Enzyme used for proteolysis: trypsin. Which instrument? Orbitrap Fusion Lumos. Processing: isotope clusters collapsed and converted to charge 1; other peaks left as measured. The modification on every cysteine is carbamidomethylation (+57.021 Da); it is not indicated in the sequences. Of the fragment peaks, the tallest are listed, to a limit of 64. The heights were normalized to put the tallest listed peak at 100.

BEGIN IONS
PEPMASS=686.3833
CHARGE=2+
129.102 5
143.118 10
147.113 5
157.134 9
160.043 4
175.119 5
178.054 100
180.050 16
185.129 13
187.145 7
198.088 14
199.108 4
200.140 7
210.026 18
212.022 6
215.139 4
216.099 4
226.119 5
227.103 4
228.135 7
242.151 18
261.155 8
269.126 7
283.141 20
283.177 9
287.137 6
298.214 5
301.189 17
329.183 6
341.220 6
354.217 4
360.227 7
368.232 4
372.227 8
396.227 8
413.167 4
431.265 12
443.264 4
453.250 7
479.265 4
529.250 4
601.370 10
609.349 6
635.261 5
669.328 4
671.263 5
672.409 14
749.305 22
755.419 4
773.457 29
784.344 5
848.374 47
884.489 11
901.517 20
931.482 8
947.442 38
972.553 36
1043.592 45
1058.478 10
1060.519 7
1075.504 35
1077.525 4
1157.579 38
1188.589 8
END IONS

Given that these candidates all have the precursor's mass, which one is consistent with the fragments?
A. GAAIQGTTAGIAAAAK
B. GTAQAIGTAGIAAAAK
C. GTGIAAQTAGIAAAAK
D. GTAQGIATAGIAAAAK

C, sequence GTGIAAQTAGIAAAAK. Count of matched b and y ions: 6 for A, 6 for B, 11 for C and 6 for D.

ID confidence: firm
Fragment matches:
- y12, 1043.592
- y11, 972.553
- y9, 773.457
- y10, 901.517
- int. GIA, 242.151
- a4, 301.189
- y8, 672.409
- b3-H2O, 198.088
- y5, 431.265
- y10-NH3, 884.489
- y7, 601.370
- y4, 360.227
- y2-H2O, 200.140
- b6-H2O, 453.250
- b4, 329.183
- y1, 147.113
- y1-H2O, 129.102
- b3, 216.099